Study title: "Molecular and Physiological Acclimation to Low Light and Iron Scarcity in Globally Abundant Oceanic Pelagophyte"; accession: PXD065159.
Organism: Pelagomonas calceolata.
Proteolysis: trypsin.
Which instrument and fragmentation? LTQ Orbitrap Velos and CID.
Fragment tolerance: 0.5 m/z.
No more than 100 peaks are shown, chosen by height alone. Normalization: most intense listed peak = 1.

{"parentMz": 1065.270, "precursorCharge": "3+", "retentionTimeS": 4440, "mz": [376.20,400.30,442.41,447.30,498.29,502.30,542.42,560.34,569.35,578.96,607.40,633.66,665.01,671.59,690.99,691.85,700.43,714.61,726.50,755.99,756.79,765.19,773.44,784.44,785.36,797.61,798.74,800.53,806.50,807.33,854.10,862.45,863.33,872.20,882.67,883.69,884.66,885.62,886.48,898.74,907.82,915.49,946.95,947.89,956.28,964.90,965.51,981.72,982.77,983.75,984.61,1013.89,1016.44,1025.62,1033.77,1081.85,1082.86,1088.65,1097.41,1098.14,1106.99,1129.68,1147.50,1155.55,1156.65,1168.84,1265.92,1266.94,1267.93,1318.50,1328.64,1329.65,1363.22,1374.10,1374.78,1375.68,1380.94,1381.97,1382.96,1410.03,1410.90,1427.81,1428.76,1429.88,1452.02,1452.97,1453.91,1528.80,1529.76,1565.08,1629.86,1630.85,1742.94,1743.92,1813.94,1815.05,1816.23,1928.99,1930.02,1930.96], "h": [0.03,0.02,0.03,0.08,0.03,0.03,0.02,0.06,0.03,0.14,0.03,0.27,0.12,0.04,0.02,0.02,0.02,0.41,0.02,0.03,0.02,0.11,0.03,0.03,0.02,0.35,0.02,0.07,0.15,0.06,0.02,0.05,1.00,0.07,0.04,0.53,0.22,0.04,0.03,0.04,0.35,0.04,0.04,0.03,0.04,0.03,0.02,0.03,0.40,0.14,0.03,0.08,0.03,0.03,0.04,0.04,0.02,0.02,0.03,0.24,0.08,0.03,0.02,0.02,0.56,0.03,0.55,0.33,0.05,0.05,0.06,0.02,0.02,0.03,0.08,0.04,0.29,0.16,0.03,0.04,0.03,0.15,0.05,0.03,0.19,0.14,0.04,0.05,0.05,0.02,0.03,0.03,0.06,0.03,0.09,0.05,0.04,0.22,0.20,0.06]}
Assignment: [TMT6plex]-VAAAEEDQLGDVTTLADPSVVPLLIAK[TMT6plex] [99%]
Monoisotopic mass: 3192.7899 Da | Intensity explained: 78% | Backbone bonds with an ion: 17 of 26 | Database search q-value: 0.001 | Source protein: Acetyl-coenzyme A synthetase (PCAL00307_LOCUS9557, A0A7S4E786) | Residues: 622-648 | Observed mass: 3192.788 Da | Order not fixed by the main ion series: V1-A2, A3-E5, Q8-L9, G10-D11, P22-I25, A26-K27
Assignments: 863.33: b15-H2O++ | 1156.65: b9 | 1265.92: y10 | 883.69: y6 | 714.61: b12++ | 982.77: y7 | 907.82: b16++ | 1266.94: y10 iso1 | 1380.94: y11 | 633.66: y10++ | 884.66: y6 iso1 | 1928.99: b17 | 1930.02: b17 iso1 | 1452.02: y12 | 1381.97: y11 iso1 | 1427.81: b12 | 806.50: b14-H2O++ | 1452.97: y12 iso1 | 578.96: b9++ | 983.75: y7 iso1 | 665.01: b11++ | 765.19: b13++ | 1813.94: b16 | 1106.99: b20++ | 447.30: y2 | 872.20: b15++ | 800.53: b6 | 1742.94: b15 | 1328.64: b11 | 1428.76: b12 iso1 | 1528.80: b13 | 1815.05: b16 iso1 | 1529.76: b13 iso1 | 1081.85: y8 | 671.59: b5 | 915.49: b7 | 755.99: b13-H2O++ | 1743.92: b15 iso1 | 1025.62: b8-H2O | 1168.84: y9 | 1629.86: b14 | 442.41: y6++ | 1630.85: b14 iso1 | 1565.08: y13 | 726.50: y12++ | 400.30: b2 | 1082.86: y8 iso1 | 690.99: y11++ | 1329.65: b11 iso1